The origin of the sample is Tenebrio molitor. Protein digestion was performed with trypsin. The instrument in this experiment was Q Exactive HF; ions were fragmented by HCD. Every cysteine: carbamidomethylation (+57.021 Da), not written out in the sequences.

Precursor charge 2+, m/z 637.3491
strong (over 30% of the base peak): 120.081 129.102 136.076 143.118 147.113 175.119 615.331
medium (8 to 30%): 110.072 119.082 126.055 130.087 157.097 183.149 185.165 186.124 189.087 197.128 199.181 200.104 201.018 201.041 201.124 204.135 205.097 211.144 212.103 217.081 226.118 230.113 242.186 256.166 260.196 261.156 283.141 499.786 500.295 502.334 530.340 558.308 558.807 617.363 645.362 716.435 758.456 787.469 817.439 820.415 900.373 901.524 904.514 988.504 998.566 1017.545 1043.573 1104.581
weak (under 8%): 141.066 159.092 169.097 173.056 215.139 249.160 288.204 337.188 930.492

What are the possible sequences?
FGAPNAVDTIIR
P(correct): 99%
Next best: -

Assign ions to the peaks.
120.081 imm F; 175.119 y1; 205.097 b2; 226.118 internal GAP; 283.141 internal APN; 288.204 y2; 499.786 y9(2+); 502.334 y4; 617.363 y5; 716.435 y6; 787.469 y7; 998.566 y9

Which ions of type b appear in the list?
b2.

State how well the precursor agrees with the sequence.
The m/z should be 637.3486 in theory, so the error is +0.8 ppm.

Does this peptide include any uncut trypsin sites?
No missed cleavages.